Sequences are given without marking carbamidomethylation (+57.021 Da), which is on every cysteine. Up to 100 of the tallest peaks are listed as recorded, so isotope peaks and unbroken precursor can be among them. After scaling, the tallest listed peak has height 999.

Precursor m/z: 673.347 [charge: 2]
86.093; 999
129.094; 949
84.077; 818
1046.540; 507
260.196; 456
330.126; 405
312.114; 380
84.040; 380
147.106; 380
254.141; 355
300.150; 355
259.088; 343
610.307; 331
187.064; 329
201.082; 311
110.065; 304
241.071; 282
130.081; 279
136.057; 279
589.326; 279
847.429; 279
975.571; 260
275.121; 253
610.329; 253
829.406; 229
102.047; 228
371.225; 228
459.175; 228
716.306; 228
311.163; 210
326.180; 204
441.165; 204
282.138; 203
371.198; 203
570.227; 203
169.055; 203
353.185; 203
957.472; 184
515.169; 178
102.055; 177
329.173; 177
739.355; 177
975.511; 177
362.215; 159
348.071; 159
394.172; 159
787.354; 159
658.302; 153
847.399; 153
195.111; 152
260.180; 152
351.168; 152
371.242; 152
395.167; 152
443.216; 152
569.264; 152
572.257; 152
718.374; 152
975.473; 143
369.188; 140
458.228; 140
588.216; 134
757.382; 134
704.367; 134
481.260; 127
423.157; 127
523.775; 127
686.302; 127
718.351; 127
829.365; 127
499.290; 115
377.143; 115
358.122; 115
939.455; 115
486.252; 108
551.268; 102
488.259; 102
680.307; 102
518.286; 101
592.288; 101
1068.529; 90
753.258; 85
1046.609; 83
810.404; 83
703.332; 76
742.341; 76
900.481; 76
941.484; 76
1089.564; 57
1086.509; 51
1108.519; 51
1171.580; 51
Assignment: EGIAKEEAEELK
Match probability: 99%
Modifications: none; Share of listed intensity explained: 27%; Precursor neutral mass: 1344.679 Da; Order not shown by the fragments: E1-I3, L11-K12
Interpreted peaks:
260.196,y2 +LK
518.286,y4 +EE
589.326,y5 +A
718.351,y6 +E
847.399,y7 +E
975.511,y8 +K
488.259,y8^2
1046.540,y9 +A
523.775,y9^2
300.150,b3 +EGI
371.198,b4 +A
499.290,b5 +K
757.382,b7 +EE
1086.509,b10 +AEE
371.225,y3-H2O
351.168,y6-NH3^2
829.406,y7-H2O
957.472,y8-H2O
353.185,b4-H2O
610.329,b6-H2O
739.355,b7-H2O
810.404,b8-H2O
939.455,b9-H2O
102.055,a1
443.216,int(AEEL)
458.228,int(AKEE)
459.175,int(EEAE)

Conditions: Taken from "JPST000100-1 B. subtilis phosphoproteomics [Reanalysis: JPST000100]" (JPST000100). The sample is from Bacillus subtilis. Experimental condition: extract: phosphopeptide enrichment. The digestion used trypsin. The mass spectrometer used for acquisition was TripleTOF 5600.